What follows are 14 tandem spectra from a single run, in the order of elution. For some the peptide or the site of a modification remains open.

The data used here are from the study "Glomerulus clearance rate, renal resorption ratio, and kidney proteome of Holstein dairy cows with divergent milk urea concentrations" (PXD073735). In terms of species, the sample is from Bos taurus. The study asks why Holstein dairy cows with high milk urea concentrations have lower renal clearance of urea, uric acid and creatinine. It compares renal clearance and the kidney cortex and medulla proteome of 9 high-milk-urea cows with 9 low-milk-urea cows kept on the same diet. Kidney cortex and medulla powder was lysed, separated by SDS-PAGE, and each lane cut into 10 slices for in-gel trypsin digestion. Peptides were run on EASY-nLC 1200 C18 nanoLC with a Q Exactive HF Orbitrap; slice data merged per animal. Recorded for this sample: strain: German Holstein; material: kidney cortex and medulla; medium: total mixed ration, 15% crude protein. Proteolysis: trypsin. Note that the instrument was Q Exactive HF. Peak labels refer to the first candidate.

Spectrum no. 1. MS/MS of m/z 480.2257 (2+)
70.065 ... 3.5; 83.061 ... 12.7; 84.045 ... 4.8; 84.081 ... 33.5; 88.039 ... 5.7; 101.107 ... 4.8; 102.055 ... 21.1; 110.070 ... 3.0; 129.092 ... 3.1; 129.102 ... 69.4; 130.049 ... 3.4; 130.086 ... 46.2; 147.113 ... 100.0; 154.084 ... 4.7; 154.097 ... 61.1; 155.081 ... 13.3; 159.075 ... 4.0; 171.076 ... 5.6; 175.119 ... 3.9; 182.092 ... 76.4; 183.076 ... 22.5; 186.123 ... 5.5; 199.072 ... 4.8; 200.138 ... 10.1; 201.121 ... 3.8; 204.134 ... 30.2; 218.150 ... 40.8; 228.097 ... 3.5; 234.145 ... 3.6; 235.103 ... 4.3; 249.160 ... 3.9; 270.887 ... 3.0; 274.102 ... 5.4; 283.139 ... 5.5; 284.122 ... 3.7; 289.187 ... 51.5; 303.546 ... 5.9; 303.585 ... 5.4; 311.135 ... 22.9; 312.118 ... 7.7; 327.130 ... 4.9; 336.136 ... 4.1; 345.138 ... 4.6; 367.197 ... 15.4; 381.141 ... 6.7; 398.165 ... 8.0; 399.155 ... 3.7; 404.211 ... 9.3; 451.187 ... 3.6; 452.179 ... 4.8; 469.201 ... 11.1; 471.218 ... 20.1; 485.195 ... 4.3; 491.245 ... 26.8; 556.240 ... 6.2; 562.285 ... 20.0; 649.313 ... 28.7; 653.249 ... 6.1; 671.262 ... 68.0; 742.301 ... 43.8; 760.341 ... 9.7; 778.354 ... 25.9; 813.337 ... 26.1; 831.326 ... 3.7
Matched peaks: 147.113 = y1 +K, 218.150 = y2 +A, 289.187 = y3 +A, 404.211 = y4 +D, 491.245 = y5 +S, 562.285 = y6 +A, 649.313 = y7 +S, 760.341 = y8 +E[Dehydrated], 311.135 = b3 +QAE[Dehydrated], 398.165 = b4 +S, 469.201 = b5 +A, 556.240 = b6 +S, 671.262 = b7 +D, 742.301 = b8 +A, 813.337 = b9 +A, 129.102 = y1-H2O, 130.086 = y1-NH3, 200.138 = y2-H2O, 201.121 = y2-NH3, 182.092 = b2-H2O, 183.076 = b2-NH3, 381.141 = b4-NH3, 451.187 = b5-H2O, 452.179 = b5-NH3, 653.249 = b7-H2O, 283.139 = a3, 471.218 = parent-H2O++, 159.075 = internal SA, 171.076 = internal E[Dehydrated]S-CO, 199.072 = internal E[Dehydrated]S, 274.102 = internal ASD, 345.138 = internal ASDA, 84.045 = immonium Q-NH3, 84.081 = immonium K-NH3, 88.039 = immonium D, 101.107 = immonium K
Leading candidate: QAE[Dehydrated]SASDAAK
Confidence in the match: about even, 50%

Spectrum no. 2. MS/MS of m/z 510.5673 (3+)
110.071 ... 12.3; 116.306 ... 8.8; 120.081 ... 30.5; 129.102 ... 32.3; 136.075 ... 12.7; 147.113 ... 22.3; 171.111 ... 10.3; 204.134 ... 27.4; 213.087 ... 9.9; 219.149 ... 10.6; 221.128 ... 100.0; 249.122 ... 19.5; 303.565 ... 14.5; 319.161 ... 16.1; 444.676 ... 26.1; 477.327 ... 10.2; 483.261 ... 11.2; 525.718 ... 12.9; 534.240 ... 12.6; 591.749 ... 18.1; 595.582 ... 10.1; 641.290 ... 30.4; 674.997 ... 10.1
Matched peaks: 147.113 = y1 +K, 204.134 = y2 +G, 319.161 = y3 +D, 534.240 = y9++, 591.749 = y10++ +D, 641.290 = y11++ +V, 249.122 = b2 +TF, 129.102 = y1-H2O, 221.128 = a2, 120.081 = immonium F, 136.075 = immonium Y
Leading candidate: TFVDQ[Deamidated]YGQRDDGK
Confidence in the match: about even, 55%
Could also be: TFVDQYGQ[Deamidated]RDDGK (about even, 40%)

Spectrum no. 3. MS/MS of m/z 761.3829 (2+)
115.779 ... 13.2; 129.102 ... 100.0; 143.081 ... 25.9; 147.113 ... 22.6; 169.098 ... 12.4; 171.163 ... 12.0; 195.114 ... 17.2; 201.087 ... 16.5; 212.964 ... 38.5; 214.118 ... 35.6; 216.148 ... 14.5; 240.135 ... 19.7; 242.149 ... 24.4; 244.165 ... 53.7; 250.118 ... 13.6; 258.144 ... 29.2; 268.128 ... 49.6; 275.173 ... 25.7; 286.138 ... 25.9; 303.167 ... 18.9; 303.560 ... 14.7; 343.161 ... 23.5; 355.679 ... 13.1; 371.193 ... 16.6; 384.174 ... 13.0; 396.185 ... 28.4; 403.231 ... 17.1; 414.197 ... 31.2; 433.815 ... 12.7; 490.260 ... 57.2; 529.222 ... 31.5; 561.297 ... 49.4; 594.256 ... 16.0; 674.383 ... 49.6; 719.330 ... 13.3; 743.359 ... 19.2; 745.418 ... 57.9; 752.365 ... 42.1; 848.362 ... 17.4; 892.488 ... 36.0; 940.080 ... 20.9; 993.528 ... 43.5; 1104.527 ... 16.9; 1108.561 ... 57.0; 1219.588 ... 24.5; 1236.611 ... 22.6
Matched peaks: 147.113 = y1 +K, 275.173 = y2 +Q, 403.231 = y3 +Q, 490.260 = y4 +S, 561.297 = y5 +A, 674.383 = y6 +L, 745.418 = y7 +A, 892.488 = y8 +F, 993.528 = y9 +T, 1108.561 = y10 +D, 1236.611 = y11 +Q, 286.138 = b2 +[Formyl]-EK, 414.197 = b3 +Q, 529.222 = b4 +D, 848.362 = b7 +TFA, 129.102 = y1-H2O, 1219.588 = y11-NH3, 268.128 = b2-H2O, 396.185 = b3-H2O, 258.144 = a2, 752.365 = parent-H2O++
Leading candidate: [Formyl]-EKQDTFALASQQK
Confidence in the match: more likely than not, 80%
Could also be: EK[Formyl]QDTFALASQQK (less likely, 10%)

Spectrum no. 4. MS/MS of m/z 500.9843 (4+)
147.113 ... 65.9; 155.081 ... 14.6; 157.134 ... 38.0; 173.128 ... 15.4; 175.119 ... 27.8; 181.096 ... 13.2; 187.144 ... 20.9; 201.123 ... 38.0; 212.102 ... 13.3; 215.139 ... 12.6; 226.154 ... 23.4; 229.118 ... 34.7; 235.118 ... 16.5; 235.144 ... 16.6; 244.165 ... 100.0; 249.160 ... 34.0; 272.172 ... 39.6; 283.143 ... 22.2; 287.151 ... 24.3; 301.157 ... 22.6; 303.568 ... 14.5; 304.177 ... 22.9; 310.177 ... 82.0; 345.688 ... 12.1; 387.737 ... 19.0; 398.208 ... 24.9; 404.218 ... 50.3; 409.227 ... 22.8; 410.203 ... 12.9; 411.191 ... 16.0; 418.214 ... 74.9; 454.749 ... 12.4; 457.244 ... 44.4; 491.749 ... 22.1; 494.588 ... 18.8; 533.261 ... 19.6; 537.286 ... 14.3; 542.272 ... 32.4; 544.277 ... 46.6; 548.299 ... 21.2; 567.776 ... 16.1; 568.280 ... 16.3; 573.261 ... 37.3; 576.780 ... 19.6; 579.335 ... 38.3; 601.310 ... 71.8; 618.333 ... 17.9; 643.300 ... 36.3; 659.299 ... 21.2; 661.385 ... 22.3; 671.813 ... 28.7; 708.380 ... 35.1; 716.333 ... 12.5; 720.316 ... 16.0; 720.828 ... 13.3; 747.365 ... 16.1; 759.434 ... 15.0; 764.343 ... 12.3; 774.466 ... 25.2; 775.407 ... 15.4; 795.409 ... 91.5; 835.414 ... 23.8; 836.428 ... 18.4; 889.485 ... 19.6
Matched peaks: 147.113 = y1 +K, 310.177 = y2 +Y, 457.244 = y3 +F, 544.277 = y4 +S, 659.299 = y5 +N[Deamidated], 716.333 = y6 +G, 304.177 = b2 +FR, 601.310 = b5 +PAE, 301.157 = b5++, 835.414 = b7 +PH, 418.214 = b7++, 491.749 = b8++ +F, 542.272 = b9++ +T, 643.300 = b11++ +SD, 671.813 = b12++ +G, 287.151 = b2-NH3, 533.261 = b9-H2O++, 576.780 = b10-H2O++, 720.316 = b13-H2O++
Leading candidate: FRPAEPHFTSDGN[Deamidated]SFYK
Confidence in the match: almost certain, 98%
Calculated mass: 1999.9064 Da
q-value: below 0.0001

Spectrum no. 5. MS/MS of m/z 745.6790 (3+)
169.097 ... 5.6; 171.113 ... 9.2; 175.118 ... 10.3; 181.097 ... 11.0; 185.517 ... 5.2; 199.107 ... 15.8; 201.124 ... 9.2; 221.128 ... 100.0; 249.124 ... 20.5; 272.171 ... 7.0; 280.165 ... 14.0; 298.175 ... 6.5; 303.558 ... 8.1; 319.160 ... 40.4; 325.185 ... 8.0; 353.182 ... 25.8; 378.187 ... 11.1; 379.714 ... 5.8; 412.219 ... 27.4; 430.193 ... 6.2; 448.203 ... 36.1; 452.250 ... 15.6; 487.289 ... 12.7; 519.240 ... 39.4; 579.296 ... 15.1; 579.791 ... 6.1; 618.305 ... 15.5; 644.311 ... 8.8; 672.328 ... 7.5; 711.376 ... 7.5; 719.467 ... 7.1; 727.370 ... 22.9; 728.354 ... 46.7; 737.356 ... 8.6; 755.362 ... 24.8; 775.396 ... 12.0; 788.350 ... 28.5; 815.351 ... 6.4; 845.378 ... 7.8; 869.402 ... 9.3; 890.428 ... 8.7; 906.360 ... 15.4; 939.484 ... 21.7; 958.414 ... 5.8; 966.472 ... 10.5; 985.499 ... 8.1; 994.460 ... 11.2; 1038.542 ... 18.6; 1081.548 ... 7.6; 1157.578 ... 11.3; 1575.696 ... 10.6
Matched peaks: 319.160 = y3 +GDK, 448.203 = y4 +E, 519.240 = y5 +A, 618.305 = y6 +V, 755.362 = y7 +H, 378.187 = y7++, 906.360 = y8 +C[Trioxidation], 1575.696 = y15, 788.350 = y15++, 845.378 = y16++ +N, 249.124 = b2 +TF, 430.193 = y4-H2O, 737.356 = y7-H2O, 221.128 = a2, 171.113 = internal VA, 181.097 = internal PT-H2O, 199.107 = internal PT, 201.124 = internal TV, 280.165 = internal PTV-H2O, 298.175 = internal PTV, 412.219 = internal PTVN
Leading candidate: TFPTVNPSTGDVIC[Trioxidation]HVAEGDK
Confidence in the match: about even, 40%

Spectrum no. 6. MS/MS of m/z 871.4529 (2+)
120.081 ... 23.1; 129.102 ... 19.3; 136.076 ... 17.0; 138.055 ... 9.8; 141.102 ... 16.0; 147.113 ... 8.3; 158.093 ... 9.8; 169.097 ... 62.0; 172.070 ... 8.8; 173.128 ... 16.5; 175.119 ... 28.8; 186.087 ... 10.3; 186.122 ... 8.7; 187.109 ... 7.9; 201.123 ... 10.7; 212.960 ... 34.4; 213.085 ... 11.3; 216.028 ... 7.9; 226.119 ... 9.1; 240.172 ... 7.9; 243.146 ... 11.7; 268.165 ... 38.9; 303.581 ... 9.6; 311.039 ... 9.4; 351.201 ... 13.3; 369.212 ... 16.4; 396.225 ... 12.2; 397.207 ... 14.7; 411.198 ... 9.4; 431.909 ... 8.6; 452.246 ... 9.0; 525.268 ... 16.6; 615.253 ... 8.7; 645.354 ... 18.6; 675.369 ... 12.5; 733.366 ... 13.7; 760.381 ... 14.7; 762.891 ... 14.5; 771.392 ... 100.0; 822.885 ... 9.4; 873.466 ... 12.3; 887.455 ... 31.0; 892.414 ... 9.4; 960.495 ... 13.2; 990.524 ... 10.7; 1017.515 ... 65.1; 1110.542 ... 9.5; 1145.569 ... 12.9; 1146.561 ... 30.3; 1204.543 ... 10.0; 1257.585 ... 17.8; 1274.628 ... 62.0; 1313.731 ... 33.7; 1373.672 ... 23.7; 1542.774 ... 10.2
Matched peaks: 175.119 = y1 +R, 645.354 = y5, 760.381 = y6 +D, 873.466 = y7 +L, 960.495 = y8 +S, 1017.515 = y9 +G, 1146.561 = y10 +Q[Deamidated], 1274.628 = y11 +Q, 1373.672 = y12 +V, 771.392 = y14++ +PA, 201.123 = b2 +SL, 369.212 = b4 +PA, 158.093 = y1-NH3, 1257.585 = y11-NH3, 351.201 = b4-H2O, 173.128 = a2, 141.102 = internal PA-CO, 169.097 = internal PA, 268.165 = internal PAV, 396.225 = internal PAVQ, 525.268 = internal PAVQQ[Deamidated]
Leading candidate: SLPAVQQ[Deamidated]GSLDEDLIR
Confidence in the match: highly likely, 85%
Could also be: SLPAVQ[Deamidated]QGSLDEDLIR (less likely, 15%)
Calculated mass: 1740.8894 Da
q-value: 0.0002

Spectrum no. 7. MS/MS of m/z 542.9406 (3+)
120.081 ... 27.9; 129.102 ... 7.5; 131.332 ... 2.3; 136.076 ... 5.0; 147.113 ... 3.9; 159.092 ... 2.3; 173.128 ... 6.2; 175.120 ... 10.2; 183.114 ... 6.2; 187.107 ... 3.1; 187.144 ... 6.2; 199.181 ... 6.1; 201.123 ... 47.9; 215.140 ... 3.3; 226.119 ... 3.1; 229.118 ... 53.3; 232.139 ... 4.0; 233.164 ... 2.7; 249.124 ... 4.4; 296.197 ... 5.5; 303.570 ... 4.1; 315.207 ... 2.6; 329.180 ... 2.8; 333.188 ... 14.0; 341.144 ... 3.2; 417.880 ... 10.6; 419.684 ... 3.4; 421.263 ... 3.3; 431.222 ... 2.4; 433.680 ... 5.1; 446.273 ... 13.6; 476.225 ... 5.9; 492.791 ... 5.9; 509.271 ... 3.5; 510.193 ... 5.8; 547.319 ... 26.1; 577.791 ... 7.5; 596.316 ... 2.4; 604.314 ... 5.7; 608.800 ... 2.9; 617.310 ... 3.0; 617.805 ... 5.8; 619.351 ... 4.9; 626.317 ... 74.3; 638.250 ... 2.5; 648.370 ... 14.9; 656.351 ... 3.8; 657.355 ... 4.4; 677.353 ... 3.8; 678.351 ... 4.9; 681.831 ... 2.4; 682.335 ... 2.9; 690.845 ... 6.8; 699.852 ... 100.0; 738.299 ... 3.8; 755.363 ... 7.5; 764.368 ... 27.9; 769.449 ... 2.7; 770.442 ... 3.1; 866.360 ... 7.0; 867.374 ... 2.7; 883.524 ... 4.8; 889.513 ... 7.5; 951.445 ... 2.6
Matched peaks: 175.120 = y1 +R, 232.139 = y2 +G, 333.188 = y3 +T, 446.273 = y4 +L, 547.319 = y5 +T, 648.370 = y6 +T, 889.513 = y8 +QL, 577.791 = y10++ +QD[Cation:Na], 626.317 = y11++ +P, 417.880 = y11+++, 699.852 = y12++ +F, 764.368 = y13++ +E, 229.118 = b2 +VE, 738.299 = b6, 866.360 = b7 +Q, 617.310 = y11-H2O++, 617.805 = y11-NH3++, 690.845 = y12-H2O++, 755.363 = y13-H2O++, 201.123 = a2, 187.144 = internal LT-CO, 215.140 = internal LT, 226.119 = internal PQ, 510.193 = internal FPQD[Cation:Na], 120.081 = immonium F
Leading candidate: VEFPQDQLTTLTGR with a sodium ion in place of a proton (+21.982 Da); the site is not settled
Confidence in the match: highly likely, 90%

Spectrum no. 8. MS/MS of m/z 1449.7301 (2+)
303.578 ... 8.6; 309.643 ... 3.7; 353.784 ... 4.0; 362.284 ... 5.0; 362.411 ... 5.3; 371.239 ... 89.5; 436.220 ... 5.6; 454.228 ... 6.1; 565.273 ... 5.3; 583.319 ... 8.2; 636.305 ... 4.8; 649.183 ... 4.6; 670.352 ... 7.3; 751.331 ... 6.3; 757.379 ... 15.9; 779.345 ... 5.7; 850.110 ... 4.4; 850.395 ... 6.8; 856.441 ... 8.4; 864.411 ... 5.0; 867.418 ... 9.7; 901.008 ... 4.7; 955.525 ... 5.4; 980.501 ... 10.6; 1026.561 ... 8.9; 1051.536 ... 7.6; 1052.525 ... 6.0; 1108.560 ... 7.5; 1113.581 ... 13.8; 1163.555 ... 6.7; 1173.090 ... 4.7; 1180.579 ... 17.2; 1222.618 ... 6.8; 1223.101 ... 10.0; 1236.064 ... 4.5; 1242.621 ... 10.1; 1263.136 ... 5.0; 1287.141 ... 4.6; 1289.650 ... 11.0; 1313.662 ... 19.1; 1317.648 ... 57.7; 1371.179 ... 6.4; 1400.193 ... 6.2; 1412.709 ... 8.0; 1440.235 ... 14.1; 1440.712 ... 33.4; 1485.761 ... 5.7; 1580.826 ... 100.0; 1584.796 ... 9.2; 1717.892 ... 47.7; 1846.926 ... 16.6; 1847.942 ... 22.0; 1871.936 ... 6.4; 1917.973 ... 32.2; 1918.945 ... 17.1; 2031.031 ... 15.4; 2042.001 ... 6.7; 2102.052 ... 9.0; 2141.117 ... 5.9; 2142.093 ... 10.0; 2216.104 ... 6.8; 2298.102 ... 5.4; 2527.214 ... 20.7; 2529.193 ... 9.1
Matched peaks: 371.239 = y3 +PVR, 583.319 = y5 +PD, 670.352 = y6 +S, 757.379 = y7 +S, 856.441 = y8 +V, 955.525 = y9 +V, 1026.561 = y10 +A, 1113.581 = y11 +S, 1242.621 = y12 +E, 1313.662 = y13 +A, 1580.826 = y16 +PAV, 1717.892 = y17 +H, 1846.926 = y18 +E, 1917.973 = y19 +A, 2031.031 = y20 +L, 2102.052 = y21 +A, 2216.104 = y22 +N, 1108.560 = y22++, 1173.090 = y23++ +E, 1222.618 = y24++ +V, 1287.141 = y25++ +E, 1371.179 = y27++ +PA, 454.228 = b5, 867.418 = b9, 980.501 = b10 +L, 1051.536 = b11 +A, 1180.579 = b12 +E, 1317.648 = b13 +H, 1485.761 = b15 +PA, 1584.796 = b16 +V, 1871.936 = b19 +AES, 2042.001 = b21 +AV, 2141.117 = b22 +V, 2527.214 = b26, 436.220 = b5-H2O, 779.345 = b8-NH3, 850.395 = b9-NH3, 1163.555 = b12-NH3, 2298.102 = b24-NH3, 1289.650 = a13, 1440.235 = parent-H2O++, 1440.712 = parent-NH3++, 1847.942 = y18 isotope
Leading candidate: VGPAEVENALAEHPAVAESAVVSSPDPVR selected as M+1
Confidence in the match: almost certain, 99%
Calculated mass: 2896.4567 Da
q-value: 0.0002

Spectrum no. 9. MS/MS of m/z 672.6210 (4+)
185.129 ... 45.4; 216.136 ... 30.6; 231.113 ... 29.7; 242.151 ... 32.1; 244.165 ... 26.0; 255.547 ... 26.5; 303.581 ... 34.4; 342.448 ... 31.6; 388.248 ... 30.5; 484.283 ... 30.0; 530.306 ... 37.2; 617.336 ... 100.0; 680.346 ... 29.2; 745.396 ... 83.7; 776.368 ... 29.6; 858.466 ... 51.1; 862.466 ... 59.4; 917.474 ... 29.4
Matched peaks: 530.306 = y5, 617.336 = y6 +S, 745.396 = y7 +Q, 185.129 = b2 +IA, 216.136 = internal SK, 242.151 = internal LQ
Leading candidate: IAVSKPNGPQPQADLQALLQSGAQVR selected as M+1
Confidence in the match: about even, 45%
Could also be: IAVSKPN[Deamidated]GPQPQADLQALLQSGAQVR (less likely, 10%)

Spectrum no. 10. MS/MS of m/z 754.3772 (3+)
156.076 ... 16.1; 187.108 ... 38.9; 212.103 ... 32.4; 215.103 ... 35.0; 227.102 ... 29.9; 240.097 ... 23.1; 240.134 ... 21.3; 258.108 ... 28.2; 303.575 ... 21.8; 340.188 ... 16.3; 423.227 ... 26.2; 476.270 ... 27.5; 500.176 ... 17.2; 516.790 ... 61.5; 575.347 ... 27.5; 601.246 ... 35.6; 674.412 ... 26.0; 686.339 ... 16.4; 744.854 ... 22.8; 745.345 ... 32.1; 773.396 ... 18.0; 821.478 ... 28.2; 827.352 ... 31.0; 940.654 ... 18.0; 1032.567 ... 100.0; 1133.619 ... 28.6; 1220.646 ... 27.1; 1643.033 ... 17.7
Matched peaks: 476.270 = y4, 575.347 = y5 +V, 674.412 = y6 +V, 821.478 = y7 +F, 1032.567 = y9 +PN, 516.790 = y9++, 1133.619 = y10 +T, 1220.646 = y11 +S, 215.103 = b2 +AE[Methyl], 601.246 = b5 +EQE, 827.352 = b7 +PE, 187.108 = a2, 212.103 = internal PN, 227.102 = internal EP, 240.097 = internal EQ-H2O, 258.108 = internal EQ, 340.188 = internal PEL
Leading candidate: AE[Methyl]EQEPELTSTPNFVVEVTK
Confidence in the match: more likely than not, 80%

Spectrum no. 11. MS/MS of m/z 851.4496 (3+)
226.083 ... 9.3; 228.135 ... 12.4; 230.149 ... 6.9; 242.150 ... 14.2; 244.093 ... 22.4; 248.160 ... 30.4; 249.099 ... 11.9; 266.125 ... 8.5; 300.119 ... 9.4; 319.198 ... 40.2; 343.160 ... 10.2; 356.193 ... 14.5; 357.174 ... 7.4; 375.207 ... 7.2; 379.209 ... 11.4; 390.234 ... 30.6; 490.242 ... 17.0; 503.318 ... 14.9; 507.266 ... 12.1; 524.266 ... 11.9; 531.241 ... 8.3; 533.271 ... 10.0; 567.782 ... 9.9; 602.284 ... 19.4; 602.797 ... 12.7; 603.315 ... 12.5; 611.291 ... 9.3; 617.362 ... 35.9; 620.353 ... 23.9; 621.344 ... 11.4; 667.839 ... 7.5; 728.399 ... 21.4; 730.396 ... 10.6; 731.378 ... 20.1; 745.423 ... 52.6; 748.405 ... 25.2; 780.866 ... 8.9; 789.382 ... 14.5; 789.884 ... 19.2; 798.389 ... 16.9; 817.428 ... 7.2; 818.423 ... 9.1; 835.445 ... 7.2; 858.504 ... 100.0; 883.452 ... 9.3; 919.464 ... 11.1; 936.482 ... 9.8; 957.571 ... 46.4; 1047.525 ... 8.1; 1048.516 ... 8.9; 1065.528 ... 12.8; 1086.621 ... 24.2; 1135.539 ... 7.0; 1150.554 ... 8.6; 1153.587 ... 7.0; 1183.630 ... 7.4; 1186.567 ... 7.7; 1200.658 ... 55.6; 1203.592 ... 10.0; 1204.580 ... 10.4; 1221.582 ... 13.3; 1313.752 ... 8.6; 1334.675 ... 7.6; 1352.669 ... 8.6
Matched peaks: 248.160 = y2 +TK, 319.198 = y3 +A, 390.234 = y4 +A, 503.318 = y5 +L, 617.362 = y6 +N, 745.423 = y7 +Q, 858.504 = y8 +I, 957.571 = y9 +V, 1086.621 = y10 +E, 1200.658 = y11 +N, 1313.752 = y12 +L, 266.125 = b2 +QH, 379.209 = b3 +L, 507.266 = b4 +Q, 620.353 = b5 +I, 748.405 = b6 +Q, 835.445 = b7 +S, 936.482 = b8 +T, 1065.528 = b9 +Q[Deamidated], 533.271 = b9++, 1352.669 = b12 +SSL, 798.389 = b14++ +NE, 230.149 = y2-H2O, 728.399 = y7-NH3, 1183.630 = y11-NH3, 249.099 = b2-NH3, 490.242 = b4-NH3, 730.396 = b6-H2O, 731.378 = b6-NH3, 817.428 = b7-H2O, 818.423 = b7-NH3, 919.464 = b8-NH3, 1047.525 = b9-H2O, 1048.516 = b9-NH3, 524.266 = b9-H2O++, 1135.539 = b10-NH3, 567.782 = b10-H2O++, 1221.582 = b11-H2O, 611.291 = b11-H2O++, 1334.675 = b12-H2O, 667.839 = b12-H2O++, 789.382 = b14-H2O++, 789.884 = b14-NH3++, 226.083 = internal NE-H2O, 228.135 = internal LN, 242.150 = internal LQ, 244.093 = internal NE, 343.160 = internal NEV, 356.193 = internal IQN
Leading candidate: QHLQIQSTQ[Deamidated]SSLNEVIQNLAATK
Confidence in the match: almost certain, 98%
Calculated mass: 2551.3242 Da
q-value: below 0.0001

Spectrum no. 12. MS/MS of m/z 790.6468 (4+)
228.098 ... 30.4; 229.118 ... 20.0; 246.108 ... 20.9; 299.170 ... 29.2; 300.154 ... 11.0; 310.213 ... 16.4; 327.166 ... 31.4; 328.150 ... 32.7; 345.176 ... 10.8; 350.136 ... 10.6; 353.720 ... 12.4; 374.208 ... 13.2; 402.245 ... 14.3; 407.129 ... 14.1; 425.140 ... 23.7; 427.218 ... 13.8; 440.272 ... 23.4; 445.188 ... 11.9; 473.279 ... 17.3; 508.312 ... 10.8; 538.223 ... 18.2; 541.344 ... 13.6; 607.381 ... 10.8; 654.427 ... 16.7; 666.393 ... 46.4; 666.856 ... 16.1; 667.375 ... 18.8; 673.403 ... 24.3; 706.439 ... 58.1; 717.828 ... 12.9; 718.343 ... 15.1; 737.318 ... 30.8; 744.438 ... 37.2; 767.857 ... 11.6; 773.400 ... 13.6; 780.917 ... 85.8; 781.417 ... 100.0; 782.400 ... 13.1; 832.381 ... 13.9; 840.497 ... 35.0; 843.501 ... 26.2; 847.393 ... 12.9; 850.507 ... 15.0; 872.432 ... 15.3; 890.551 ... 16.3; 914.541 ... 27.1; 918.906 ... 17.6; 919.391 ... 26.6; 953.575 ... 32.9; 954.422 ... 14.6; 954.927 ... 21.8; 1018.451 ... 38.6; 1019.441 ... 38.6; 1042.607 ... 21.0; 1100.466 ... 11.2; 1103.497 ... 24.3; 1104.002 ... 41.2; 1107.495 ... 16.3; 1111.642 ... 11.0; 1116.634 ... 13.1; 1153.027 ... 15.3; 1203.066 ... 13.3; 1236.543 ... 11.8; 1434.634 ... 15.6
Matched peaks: 440.272 = y3 +HKR, 847.393 = y6 +EYD, 1107.495 = y8 +EM, 1434.634 = y11 +AQQ, 717.828 = y11++, 918.906 = y14++ +C[Propionamide]EV, 954.422 = y15++ +A, 1018.451 = y17++ +GA, 1103.497 = y19++ +GL, 1153.027 = y20++ +V, 246.108 = b3 +SGT, 345.176 = b4 +V, 228.098 = b3-H2O, 327.166 = b4-H2O, 954.927 = y15++ isotope, 1104.002 = y19++ isotope
Leading candidate: SGTVPTPLVVGLGAAC[Propionamide]EVAQQEMEYDHKR selected as M+3
Confidence in the match: highly likely, 90%
Calculated mass: 3155.5380 Da
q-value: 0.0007

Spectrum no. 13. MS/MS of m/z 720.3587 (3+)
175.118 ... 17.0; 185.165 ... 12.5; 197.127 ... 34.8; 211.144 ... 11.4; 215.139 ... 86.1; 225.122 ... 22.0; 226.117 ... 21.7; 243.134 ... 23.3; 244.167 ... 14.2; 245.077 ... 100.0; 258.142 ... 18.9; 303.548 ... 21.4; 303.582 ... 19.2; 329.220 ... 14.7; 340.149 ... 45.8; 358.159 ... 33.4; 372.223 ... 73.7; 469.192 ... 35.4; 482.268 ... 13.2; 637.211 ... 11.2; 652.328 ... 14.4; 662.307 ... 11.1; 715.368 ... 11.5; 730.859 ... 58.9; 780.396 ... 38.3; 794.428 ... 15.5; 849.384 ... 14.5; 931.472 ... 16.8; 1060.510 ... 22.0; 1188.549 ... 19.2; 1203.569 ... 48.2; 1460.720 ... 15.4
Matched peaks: 372.223 = y3 +PQK, 794.428 = y6 +FFQ, 931.472 = y7 +H, 1060.510 = y8 +E, 1203.569 = y9 +E[Methyl], 1460.720 = y12 +SAV, 730.859 = y12++, 780.396 = y13++ +V, 243.134 = b2 +EL, 358.159 = b3 +D, 258.142 = y2-NH3, 482.268 = y4-H2O, 225.122 = b2-H2O, 340.149 = b3-H2O, 469.192 = b4-H2O, 215.139 = a2, 226.117 = internal QP, 245.077 = internal DE
Leading candidate: ELDELVSAVE[Methyl]EHFFQPQK
Confidence in the match: more likely than not, 80%
Could also be: ELDELVSAVEE[Methyl]HFFQPQK (less likely, 10%)

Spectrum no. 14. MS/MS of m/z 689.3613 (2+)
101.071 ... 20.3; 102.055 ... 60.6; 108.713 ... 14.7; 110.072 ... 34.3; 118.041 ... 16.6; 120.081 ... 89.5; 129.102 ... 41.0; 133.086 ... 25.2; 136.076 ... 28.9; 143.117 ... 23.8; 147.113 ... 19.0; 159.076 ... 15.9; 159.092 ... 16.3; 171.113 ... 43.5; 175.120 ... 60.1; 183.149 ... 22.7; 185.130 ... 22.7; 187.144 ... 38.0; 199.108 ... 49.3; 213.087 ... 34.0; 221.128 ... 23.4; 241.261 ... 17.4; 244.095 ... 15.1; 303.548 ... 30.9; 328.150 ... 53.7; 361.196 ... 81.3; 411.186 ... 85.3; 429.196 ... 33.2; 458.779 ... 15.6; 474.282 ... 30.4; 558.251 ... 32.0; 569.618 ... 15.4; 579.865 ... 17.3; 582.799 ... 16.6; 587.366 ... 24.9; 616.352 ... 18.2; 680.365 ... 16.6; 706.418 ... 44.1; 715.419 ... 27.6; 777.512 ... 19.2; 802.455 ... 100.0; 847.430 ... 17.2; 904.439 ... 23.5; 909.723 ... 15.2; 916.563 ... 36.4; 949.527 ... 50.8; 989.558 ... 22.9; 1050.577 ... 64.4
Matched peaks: 175.120 = y1 +R, 361.196 = y2 +W, 474.282 = y3 +I, 587.366 = y4 +L, 715.419 = y5 +Q, 802.455 = y6 +S, 949.527 = y7 +F, 1050.577 = y8 +T, 199.108 = b2 +[Formyl]-GL, 328.150 = b3 +E, 429.196 = b4 +T, 904.439 = b8, 411.186 = b4-H2O, 558.251 = b5-H2O, 171.113 = a2, 680.365 = parent-H2O++, 101.071 = immonium Q, 102.055 = immonium E, 120.081 = immonium F, 159.092 = immonium W
Leading candidate: [Formyl]-GLETFSQLIWR
Confidence in the match: highly likely, 90%
Calculated mass: 1376.7089 Da
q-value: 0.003